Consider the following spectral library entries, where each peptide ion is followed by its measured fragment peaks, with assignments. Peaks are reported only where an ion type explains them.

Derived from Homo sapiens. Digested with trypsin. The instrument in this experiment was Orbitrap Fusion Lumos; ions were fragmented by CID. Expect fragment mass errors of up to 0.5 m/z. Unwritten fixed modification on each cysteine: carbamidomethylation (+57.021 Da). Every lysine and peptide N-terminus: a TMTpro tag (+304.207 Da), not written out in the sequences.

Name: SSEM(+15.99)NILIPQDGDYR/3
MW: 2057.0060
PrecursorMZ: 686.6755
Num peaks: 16
425.8 25 y7++
491.7 32 b6++
510.4 2 y4
548.3 69 b7++
604.9 100 b8++
625.2 5 y5
680.6 14 prec-H2O+++
850.3 72 y7
851.5 9 y7 isotope
869.4 3 b5
963.5 13 y8
982.6 4 b6
1076.5 13 y9
1077.4 2 y9 isotope
1095.4 5 b7
1208.7 10 b8
Posterior probability: 99%

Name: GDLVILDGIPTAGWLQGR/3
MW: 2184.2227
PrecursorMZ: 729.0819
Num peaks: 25
232.2 3 y2
360.2 4 y3
458.3 14 b6++
473.3 8 y4
493.4 49 y9++
515.9 9 b7++
544.4 71 b8++
601.0 100 b9++
659.4 5 y5
660.2 1 y5 isotope
689.5 10 b4
716.4 14 y6
717.4 4 y6 isotope
764.0 4 b13++
787.5 4 y7
788.6 1 y7 isotope
802.5 8 b5
803.4 2 b5 isotope
857.1 7 b14++
913.4 12 b15++
977.6 4 b16++
985.4 90 y9
986.5 21 y9 isotope
1155.5 2 y11
1200.9 32 b9
Posterior probability: 99%

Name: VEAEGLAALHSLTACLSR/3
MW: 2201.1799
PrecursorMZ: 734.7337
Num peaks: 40
395.8 10 b5++
452.3 41 b6++
487.9 67 b7++
522.7 27 y9++
533.3 8 b2
535.4 14 y4
579.3 4 y10++
580.0 12 b9++
604.3 5 b3
606.3 21 y5
607.3 4 y5 isotope
615.2 11 y11++
648.6 62 b10++
650.5 6 y12++
683.0 16 b11-H2O++
692.1 41 b11++
707.3 32 y6
708.3 11 y6 isotope
728.9 100 prec-H2O+++
739.6 12 b12-H2O++
790.3 51 b5
791.5 9 b5 isotope
799.1 12 b13++
820.4 25 y7
821.4 12 y7 isotope
825.4 10 b14-H2O++
834.5 7 b14++
903.6 11 b6
904.7 4 b6 isotope
907.4 67 y8
908.4 23 y8 isotope
971.1 4 b16++
974.6 14 b7
975.6 3 b7 isotope
1044.5 48 y9
1157.6 9 y10
1158.7 35 b9
1159.7 16 b9 isotope
1228.7 7 y11
1229.8 3 y11 isotope
Posterior probability: 99%